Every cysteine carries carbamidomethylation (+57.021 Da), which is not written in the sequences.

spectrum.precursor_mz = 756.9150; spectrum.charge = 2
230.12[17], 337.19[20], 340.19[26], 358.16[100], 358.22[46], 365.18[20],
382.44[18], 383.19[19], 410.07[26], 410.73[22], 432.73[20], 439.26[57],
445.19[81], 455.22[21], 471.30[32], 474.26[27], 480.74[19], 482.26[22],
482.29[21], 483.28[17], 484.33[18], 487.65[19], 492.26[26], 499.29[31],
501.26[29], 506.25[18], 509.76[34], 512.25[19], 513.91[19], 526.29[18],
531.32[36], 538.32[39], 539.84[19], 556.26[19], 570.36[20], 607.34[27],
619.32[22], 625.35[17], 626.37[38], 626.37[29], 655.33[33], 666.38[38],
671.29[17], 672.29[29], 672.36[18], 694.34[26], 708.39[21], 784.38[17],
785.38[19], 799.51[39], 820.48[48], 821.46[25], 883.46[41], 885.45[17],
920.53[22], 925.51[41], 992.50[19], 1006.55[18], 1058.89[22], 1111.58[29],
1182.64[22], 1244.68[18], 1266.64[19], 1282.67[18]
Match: DIESPEIVVQATVL (almost certain, 99%)
Elemental formula: C67H113N15O24
Calculated monoisotopic mass: 1511.8083 Da
Matched intensity: 14%
Backbone bonds with an ion: 5 of 13
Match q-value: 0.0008
Observed mass: 1511.815 Da
Order not fixed by the main ion series: D1-E3, P5-E6, Q10-L14
Identified fragments:
m/z 531.32: y5+
m/z 358.16: b3+
m/z 445.19: b4+
m/z 671.29: b6+
m/z 784.38: b7+

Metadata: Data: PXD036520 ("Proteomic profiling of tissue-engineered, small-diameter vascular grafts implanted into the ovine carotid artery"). Source organism: Ovis aries. Digestion enzyme: trypsin. Tandem mass spectra were obtained on timsTOF Pro.